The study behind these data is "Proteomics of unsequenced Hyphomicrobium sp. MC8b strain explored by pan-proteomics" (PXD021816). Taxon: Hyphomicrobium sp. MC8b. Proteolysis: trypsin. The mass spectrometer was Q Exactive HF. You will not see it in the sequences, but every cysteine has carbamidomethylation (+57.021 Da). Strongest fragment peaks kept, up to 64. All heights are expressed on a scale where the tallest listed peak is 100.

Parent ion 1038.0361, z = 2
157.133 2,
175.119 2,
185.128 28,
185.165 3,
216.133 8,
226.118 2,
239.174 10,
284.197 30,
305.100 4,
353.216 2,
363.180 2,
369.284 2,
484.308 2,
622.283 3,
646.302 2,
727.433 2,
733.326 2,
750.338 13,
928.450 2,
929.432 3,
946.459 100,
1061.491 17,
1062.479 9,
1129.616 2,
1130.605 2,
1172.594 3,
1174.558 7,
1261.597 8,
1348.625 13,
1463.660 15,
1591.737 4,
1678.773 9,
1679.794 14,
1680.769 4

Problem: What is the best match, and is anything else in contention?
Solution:
#1 IAVISKDSSIDPVGACVGMR 99%

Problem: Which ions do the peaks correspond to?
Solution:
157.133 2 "a2+",
175.119 2 "y1+",
185.128 28 "b2+",
185.165 3 "unknown",
216.133 8 "internal SK",
226.118 2 "unknown",
239.174 10 "unknown",
284.197 30 "b3+",
305.100 4 "unknown",
353.216 2 "unknown",
363.180 2 "y3+",
369.284 2 "unknown",
484.308 2 "b5+",
622.283 3 "y5+",
646.302 2 "unknown",
727.433 2 "b7+",
733.326 2 "y7-NH3+",
750.338 13 "y7+",
928.450 2 "unknown",
929.432 3 "y9-NH3+",
946.459 100 "y9+",
1061.491 17 "y10+",
1062.479 9 "unknown",
1129.616 2 "b11+",
1130.605 2 "unknown",
1172.594 3 "unknown",
1174.558 7 "y11+",
1261.597 8 "y12+",
1348.625 13 "y13+",
1463.660 15 "y14+",
1591.737 4 "y15+",
1678.773 9 "y16+",
1679.794 14 "unknown",
1680.769 4 "unknown"

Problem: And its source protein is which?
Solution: Transcription termination/antitermination protein NusA (nusA, A0A1I7NTK1, Hyphomicrobium facile), residues 243 to 262; number of other genes with the same peptide: 1.

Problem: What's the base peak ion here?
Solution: m/z 946.459 is due to y9+, that is, the last 9 residues (PVGACVGMR), charge 1+.

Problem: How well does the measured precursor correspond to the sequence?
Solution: We calculate m/z 1038.0348, so the error is +1.2 ppm.

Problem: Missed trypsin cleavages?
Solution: Number missed: 1, directly after K6.